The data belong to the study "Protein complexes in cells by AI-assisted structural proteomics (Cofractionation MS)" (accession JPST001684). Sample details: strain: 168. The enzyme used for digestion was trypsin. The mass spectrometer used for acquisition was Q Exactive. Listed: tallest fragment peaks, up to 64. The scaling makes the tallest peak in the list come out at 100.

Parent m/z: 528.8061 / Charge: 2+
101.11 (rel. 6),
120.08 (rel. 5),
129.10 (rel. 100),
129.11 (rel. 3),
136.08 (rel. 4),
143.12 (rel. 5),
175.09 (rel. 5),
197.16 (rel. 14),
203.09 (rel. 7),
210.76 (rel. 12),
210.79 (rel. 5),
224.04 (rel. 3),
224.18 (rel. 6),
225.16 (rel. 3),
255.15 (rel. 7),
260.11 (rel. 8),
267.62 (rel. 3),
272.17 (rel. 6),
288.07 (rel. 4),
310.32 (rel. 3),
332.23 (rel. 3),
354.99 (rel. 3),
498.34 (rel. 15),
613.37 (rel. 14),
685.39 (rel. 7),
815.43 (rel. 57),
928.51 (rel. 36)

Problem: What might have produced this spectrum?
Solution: KLSDDLLPR (confident)

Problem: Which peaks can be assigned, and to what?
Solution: 101.11 a1, 129.11 immonium R, 224.18 b2-18, 225.16 b2-17, 255.15 y2-17, 272.17 y2, 498.34 y4, 613.37 y5, 815.43 y7, 928.51 y8

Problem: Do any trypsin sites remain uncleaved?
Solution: Missed after K1; count 1.

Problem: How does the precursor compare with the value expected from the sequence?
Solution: The calculated m/z comes out at 528.8060, for an error of +0.1 ppm.